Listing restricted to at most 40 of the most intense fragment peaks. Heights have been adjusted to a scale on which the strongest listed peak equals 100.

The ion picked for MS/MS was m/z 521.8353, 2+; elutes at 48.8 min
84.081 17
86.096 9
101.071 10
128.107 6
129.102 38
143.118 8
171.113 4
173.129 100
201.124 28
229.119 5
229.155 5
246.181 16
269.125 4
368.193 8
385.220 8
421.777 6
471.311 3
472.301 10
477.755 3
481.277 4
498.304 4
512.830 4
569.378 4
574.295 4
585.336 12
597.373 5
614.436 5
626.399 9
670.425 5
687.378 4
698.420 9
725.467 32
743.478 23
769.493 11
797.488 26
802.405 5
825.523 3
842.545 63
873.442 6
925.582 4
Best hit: TVVERLVKV (high, 99%)
Modified residues: none
Molecular formula: C47H87N13O13
Bonds covered: 8 of 8
Protein: Exportin-6 (XPO6, Q96QU8)
Protein's organism: Homo sapiens
Measured neutral mass: 1041.656 Da
Peak assignments: 246.181 is y2, 614.436 is y5, 743.478 is y6, 842.545 is y7, 421.777 is y7^2, 471.311 is y8^2, 201.124 is b2, 585.336 is b5, 698.420 is b6, 797.488 is b7, 925.582 is b8, 229.155 is y2-NH3, 725.467 is y6-H2O, 825.523 is y7-NH3, 173.129 is a2, 670.425 is a6, 769.493 is a7, 512.830 is precursor-H2O^2, 229.119 is internal-VE, 385.220 is internal-VER, 498.304 is internal-VERL, 84.081 is imm. K-NH3, 86.096 is imm. L/I

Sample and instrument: The sample originates from Homo sapiens. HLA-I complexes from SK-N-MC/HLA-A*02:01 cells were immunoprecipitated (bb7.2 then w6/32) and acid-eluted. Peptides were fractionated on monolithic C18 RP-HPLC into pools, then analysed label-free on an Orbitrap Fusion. Recorded for this sample: run type: fraction series; strain: SK-N-MC expressing HLA-A*02:01; material: cells; health: Ewing sarcoma; treatment: interferon gamma; dose: 100 IU/mL; time: 24 h; extract: HLA class I peptides (bb7.2 immunoprecipitation); fraction: 9. The peptides under study were measured in the absence of a protease digestion step. Spectra from Orbitrap Fusion, fragmentation method HCD.